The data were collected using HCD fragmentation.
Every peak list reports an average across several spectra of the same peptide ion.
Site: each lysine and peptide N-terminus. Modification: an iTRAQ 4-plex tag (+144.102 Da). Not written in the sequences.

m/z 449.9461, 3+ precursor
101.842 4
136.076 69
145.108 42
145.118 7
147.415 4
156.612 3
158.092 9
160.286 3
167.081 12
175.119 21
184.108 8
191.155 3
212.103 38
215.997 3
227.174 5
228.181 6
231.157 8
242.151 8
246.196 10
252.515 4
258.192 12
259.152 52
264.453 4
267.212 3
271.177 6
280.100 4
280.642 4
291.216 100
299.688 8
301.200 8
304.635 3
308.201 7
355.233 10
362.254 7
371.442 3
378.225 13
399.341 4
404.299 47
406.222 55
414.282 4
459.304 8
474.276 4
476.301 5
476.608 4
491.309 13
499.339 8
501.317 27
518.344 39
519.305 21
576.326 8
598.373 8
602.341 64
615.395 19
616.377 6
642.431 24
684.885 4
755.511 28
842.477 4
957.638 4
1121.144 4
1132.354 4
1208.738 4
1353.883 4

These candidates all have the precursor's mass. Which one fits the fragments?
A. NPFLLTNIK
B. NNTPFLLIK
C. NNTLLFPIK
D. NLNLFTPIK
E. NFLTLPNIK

E fits best. Matched b and y ions: 5 for A, 3 for B, 3 for C, 3 for D and 8 for E.

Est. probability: 99%
Ion assignments: 145.108 = whole tag; 184.108 = PN-CO internal; 212.103 = PN internal; 231.157 = a1; 259.152 = b1; 291.216 = y1; 299.688 = y4-NH3(2+); 308.201 = y4(2+); 378.225 = a2; 404.299 = y2; 406.222 = b2; 491.309 = a3; 501.317 = y3-NH3; 518.344 = y3; 519.305 = b3; 598.373 = y4-NH3; 602.341 = b4-H2O; 615.395 = y4